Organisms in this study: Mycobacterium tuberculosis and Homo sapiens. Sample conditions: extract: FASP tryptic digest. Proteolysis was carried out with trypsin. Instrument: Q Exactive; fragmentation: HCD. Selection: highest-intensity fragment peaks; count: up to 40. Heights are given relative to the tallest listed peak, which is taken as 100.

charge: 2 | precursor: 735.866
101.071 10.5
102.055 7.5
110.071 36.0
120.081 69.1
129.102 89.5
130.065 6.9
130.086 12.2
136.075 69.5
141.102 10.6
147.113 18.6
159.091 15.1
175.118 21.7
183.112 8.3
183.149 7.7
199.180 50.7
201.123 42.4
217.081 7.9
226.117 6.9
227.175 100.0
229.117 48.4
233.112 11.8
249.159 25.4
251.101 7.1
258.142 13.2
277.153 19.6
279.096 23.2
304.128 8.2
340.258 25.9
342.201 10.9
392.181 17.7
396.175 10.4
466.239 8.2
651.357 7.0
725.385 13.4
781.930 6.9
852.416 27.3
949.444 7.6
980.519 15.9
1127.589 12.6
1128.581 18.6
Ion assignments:
102.055  Imm-E
120.081  Imm-F
129.102  y1-H2O
130.086  y1-NH3
147.113  y1
183.112  b2-NH3
258.142  y2-H2O
949.444  b9
Candidate peptides:
#1 KAVMDDFAAFVEK, about even
Observed mass: 1469.717 Da